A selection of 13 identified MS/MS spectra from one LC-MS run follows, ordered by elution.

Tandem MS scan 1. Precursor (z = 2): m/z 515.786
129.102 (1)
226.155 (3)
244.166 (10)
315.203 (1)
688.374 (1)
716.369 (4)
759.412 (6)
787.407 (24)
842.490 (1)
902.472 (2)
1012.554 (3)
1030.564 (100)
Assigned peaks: 244.166 -> y2+, 315.203 -> y3+, 842.490 -> y8+, 716.369 -> b7+, 787.407 -> b8+, 129.102 -> y1-H2O+, 226.155 -> y2-H2O+, 688.374 -> a7+, 759.412 -> a8+, 1030.564 -> prec+
Ranking:
- STQRTAAAPK [highly likely, 90%]
Molecular formula: C42H75N15O15 | Species: Homo sapiens | Stretches of unproven order: S1-T2, Q3-A7, P9-K10

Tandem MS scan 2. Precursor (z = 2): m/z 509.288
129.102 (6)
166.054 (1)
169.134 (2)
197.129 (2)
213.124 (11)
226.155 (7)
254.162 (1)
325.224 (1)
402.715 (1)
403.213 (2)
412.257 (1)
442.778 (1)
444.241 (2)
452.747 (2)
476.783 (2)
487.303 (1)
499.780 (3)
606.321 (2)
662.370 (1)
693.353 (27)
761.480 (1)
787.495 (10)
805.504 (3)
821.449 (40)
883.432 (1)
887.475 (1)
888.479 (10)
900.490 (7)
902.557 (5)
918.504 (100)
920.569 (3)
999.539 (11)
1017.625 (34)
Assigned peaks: 606.321 -> y6+, 693.353 -> y7+, 821.449 -> y8+, 918.504 -> y9+, 197.129 -> b2+, 325.224 -> b3+, 412.257 -> b4+, 402.715 -> y8-NH3++, 900.490 -> y9-H2O+, 169.134 -> a2+, 226.155 -> internal PK
Ranking:
- VPKSGRSSSL [highly likely, 90%]
Molecular formula: C42H76N14O15 | Species: Homo sapiens | Stretches of unproven order: G5-L10

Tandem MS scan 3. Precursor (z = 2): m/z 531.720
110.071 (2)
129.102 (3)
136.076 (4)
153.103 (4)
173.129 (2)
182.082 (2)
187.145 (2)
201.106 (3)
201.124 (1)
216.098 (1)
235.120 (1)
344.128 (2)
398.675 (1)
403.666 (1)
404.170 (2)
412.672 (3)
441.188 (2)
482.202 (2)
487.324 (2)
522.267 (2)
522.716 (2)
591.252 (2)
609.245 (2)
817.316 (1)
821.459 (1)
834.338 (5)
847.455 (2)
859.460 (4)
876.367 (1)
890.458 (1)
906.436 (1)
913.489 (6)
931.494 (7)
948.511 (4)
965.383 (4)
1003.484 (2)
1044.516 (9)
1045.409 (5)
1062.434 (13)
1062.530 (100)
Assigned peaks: 182.082 -> y1+, 591.252 -> y5+, 834.338 -> y7+, 965.383 -> y8+, 344.128 -> b3+, 609.245 -> b5+, 412.672 -> b7++, 441.188 -> b8++, 817.316 -> y7-NH3+, 403.666 -> b7-H2O++, 201.106 -> a2+, 522.716 -> prec-H2O++, 1062.434 -> prec+, 110.071 -> immonium H, 136.076 -> immonium Y
Ranking:
- PMDQHSQGY [almost certain, 99%]
Molecular formula: C44H63N13O16S | Stretches of unproven order: S6-Q7

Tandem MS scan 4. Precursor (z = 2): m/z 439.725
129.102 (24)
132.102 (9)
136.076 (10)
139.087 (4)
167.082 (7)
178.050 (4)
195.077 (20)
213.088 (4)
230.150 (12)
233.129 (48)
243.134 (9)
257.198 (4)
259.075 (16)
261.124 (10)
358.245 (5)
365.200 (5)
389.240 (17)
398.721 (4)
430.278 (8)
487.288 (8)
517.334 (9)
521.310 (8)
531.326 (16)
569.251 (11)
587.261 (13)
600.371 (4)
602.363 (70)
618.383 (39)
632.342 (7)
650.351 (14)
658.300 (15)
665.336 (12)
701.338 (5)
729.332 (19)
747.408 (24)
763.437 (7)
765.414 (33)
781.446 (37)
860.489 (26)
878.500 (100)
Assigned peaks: 132.102 -> y1+, 430.278 -> y4+, 531.326 -> y5+, 602.363 -> y6+, 213.088 -> b2-CH4SO+, 259.075 -> b2-H2O+, 587.261 -> b5-H2O+, 658.300 -> b6-H2O+, 729.332 -> b7-H2O+
Ranking:
- EM(+15.99)ATRAAL [almost certain, 99%]
Molecular formula: C35H63N11O13S | Species: Homo sapiens | Stretches of unproven order: E1-M2, R5-A7

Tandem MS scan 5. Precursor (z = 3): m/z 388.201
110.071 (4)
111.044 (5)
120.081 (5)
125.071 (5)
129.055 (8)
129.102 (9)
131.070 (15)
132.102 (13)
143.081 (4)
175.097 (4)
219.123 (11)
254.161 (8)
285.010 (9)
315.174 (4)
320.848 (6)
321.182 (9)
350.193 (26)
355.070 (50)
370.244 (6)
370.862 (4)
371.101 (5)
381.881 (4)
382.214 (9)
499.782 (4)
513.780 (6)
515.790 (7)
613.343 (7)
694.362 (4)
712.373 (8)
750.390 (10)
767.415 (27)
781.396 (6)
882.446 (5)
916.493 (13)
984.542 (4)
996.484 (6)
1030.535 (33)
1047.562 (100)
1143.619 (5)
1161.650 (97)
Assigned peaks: 132.102 -> y1+, 254.161 -> b2+, 712.373 -> b6+, 694.362 -> b6-H2O+
Ranking:
- RPKENSMSTL [highly likely, 90%]
Molecular formula: C47H83N15O17S | Species: Homo sapiens | Stretches of unproven order: R1-P2, K3-S6, M7-T9

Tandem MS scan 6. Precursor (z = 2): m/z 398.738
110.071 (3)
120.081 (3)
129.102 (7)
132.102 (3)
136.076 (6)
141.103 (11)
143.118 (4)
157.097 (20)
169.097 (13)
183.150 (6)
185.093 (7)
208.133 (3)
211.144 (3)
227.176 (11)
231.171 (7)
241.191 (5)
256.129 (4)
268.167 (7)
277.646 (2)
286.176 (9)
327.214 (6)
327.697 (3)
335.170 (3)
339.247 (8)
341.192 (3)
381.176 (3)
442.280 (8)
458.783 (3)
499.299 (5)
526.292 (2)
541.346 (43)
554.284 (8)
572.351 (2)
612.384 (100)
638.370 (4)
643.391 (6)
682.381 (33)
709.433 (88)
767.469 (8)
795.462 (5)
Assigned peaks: 132.102 -> y1+, 286.176 -> y3+, 442.280 -> y4+, 541.346 -> y5+, 612.384 -> y6+, 709.433 -> y7+, 185.093 -> b2+, 256.129 -> b3+, 268.167 -> y3-H2O+, 157.097 -> a2+, 141.103 -> internal PA-CO, 169.097 -> internal PA, 327.214 -> internal AVR
Ranking:
- SPAVRPGL [almost certain, 99%]
Molecular formula: C35H61N11O10 | Species: Homo sapiens | Stretches of unproven order: P6-G7

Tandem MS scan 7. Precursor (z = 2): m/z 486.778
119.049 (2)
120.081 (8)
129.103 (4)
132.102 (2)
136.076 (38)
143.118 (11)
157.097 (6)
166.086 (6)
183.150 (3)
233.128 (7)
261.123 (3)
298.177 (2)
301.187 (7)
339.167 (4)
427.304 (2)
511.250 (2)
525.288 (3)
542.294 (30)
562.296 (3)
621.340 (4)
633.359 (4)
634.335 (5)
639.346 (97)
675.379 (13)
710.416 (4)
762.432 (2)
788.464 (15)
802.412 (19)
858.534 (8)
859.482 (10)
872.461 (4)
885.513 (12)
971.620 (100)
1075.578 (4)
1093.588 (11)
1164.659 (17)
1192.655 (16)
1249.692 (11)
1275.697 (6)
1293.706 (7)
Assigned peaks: 562.296 -> y5+, 675.379 -> y6+, 788.464 -> y7+, 885.513 -> y8+, 298.177 -> b3+, 157.097 -> a2+
Ranking:
- SPLIRSNSV [highly likely, 90%]
Molecular formula: C41H73N13O14 | Species: Homo sapiens | Stretches of unproven order: R5-V9

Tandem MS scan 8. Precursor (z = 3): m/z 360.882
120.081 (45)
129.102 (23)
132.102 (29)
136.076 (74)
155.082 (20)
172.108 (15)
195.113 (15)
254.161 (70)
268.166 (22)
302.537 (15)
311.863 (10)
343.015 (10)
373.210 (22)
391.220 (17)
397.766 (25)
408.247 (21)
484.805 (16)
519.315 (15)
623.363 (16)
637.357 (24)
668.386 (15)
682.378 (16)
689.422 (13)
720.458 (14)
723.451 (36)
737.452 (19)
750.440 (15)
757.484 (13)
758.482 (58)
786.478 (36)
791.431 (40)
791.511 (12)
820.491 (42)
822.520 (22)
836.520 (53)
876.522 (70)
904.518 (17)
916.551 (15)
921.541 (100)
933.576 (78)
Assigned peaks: 132.102 -> y1+, 408.247 -> y3+, 254.161 -> b2+, 391.220 -> b3+, 519.315 -> b4+, 786.478 -> b7+, 373.210 -> b3-H2O+, 758.482 -> a7+, 268.166 -> internal PGL, 136.076 -> immonium Y
Ranking:
- RPHKPGLYL [almost certain, 99%]
Molecular formula: C51H81N15O11 | Species: Homo sapiens | Stretches of unproven order: R1-P2, P5-G6

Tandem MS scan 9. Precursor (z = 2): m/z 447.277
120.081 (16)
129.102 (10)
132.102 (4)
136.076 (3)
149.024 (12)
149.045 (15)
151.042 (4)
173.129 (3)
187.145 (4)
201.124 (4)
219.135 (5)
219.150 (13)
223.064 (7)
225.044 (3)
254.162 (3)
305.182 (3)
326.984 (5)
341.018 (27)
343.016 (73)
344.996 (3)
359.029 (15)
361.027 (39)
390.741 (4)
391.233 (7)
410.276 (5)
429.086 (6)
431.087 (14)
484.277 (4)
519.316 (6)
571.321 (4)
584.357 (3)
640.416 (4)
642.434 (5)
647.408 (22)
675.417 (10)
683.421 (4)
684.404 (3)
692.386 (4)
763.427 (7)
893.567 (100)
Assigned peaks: 132.102 -> y1+, 219.135 -> y2+, 484.277 -> y5+, 410.276 -> b4+, 675.417 -> b7+, 201.124 -> y2-H2O+
Ranking:
- KPALPPASL [highly likely, 90%]
Molecular formula: C42H72N10O11 | Species: Homo sapiens | Stretches of unproven order: K1-L4, P5-A7

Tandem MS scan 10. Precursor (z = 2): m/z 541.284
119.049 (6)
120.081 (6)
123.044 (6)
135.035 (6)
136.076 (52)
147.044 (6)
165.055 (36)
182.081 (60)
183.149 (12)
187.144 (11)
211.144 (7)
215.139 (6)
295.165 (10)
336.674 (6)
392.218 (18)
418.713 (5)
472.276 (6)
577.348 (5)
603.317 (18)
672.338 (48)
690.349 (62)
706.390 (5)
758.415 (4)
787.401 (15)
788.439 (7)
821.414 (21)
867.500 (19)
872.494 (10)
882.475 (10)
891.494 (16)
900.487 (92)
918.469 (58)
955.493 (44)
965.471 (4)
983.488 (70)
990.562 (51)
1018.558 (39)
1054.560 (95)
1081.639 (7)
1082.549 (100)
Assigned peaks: 182.081 -> y1+, 295.165 -> y2+, 392.218 -> y3+, 472.276 -> b4+, 603.317 -> b5+, 690.349 -> b6+, 787.401 -> b7+, 900.487 -> b8+, 672.338 -> b6-H2O+, 336.674 -> b6-H2O++, 882.475 -> b8-H2O+, 872.494 -> a8+, 136.076 -> immonium Y
Ranking:
- KTEIMSPLY [almost certain, 99%]
Molecular formula: C49H80N10O15S | Species: Homo sapiens | Stretches of unproven order: K1-I4

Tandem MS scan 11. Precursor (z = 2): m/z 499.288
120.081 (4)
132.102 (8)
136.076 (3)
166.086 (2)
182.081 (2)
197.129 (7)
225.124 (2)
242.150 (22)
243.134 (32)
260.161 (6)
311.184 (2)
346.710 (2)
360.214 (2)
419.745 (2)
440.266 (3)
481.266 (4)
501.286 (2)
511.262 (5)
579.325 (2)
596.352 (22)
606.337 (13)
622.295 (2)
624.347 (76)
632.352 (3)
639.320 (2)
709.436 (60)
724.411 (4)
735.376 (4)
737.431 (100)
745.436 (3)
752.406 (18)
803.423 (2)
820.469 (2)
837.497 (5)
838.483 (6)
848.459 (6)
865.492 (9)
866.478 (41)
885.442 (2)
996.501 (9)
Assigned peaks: 132.102 -> y1+, 440.266 -> b4+, 624.347 -> b6+, 737.431 -> b7+, 866.478 -> b8+, 243.134 -> y2-H2O+, 606.337 -> b6-H2O+, 360.214 -> b7-H2O++, 848.459 -> b8-H2O+, 596.352 -> a6+, 709.436 -> a7+, 838.483 -> a8+, 197.129 -> internal VP
Ranking:
- SPRVPSIEL [almost certain, 99%]
Molecular formula: C44H76N12O14 | Species: Homo sapiens | Stretches of unproven order: S1-V4, P5-S6

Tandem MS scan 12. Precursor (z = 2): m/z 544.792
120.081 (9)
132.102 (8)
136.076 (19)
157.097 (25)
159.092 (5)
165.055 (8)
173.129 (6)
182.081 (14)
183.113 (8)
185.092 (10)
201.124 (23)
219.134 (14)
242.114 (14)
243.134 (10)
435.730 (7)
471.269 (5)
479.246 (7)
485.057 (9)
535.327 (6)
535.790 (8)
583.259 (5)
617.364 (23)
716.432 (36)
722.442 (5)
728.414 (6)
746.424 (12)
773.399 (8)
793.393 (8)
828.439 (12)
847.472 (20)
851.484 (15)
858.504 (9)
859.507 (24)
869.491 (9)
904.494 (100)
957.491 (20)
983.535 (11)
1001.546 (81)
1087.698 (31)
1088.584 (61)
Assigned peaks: 132.102 -> y1+, 617.364 -> y5+, 716.432 -> y6+, 847.472 -> y7+, 904.494 -> y8+, 1001.546 -> y9+, 185.092 -> b2+, 242.114 -> b3+, 828.439 -> b8+, 957.491 -> b9+, 479.246 -> b9++, 243.134 -> y2-H2O+, 983.535 -> y9-H2O+, 157.097 -> a2+, 535.790 -> prec-H2O++, 1088.584 -> prec+, 173.129 -> internal LS-CO, 183.113 -> internal LS-H2O, 201.124 -> internal LS
Ranking:
- SPGMVRLSEL [almost certain, 99%]
Molecular formula: C46H81N13O15S | Species: Homo sapiens | Stretches of unproven order: R6-S8

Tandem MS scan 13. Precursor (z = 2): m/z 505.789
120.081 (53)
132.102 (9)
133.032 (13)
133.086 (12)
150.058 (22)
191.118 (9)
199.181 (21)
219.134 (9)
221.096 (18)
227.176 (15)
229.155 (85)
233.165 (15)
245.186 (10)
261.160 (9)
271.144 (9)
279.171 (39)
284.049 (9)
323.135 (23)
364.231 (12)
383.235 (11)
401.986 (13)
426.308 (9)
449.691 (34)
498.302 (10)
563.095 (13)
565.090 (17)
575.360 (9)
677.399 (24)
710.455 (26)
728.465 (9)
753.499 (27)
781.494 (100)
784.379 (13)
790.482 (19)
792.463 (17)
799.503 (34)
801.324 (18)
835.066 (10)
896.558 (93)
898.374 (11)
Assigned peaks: 150.058 -> y1+, 221.096 -> y2+, 575.360 -> y5+, 323.135 -> b3+, 677.399 -> b6+, 790.482 -> b7+
Ranking:
- (-17.03)-QPNLKLLAM [highly likely, 90%]
Molecular formula: C46H79N11O12S | Species: Homo sapiens | Stretches of unproven order: Q1-N3, K5-L6

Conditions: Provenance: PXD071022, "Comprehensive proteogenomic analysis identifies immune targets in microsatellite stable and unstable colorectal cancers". This one is from Homo sapiens. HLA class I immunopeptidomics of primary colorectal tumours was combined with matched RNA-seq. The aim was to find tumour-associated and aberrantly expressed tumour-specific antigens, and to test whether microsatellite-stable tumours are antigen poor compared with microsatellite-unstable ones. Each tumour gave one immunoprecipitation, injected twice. Recorded for this sample: material: primary tumor tissue (colon); clinical group: colorectal adenocarcinoma; extract: HLA class I peptides (W6/32 immunoprecipitation). Digestion enzyme: none used. Instrument for these spectra: Orbitrap Ascend.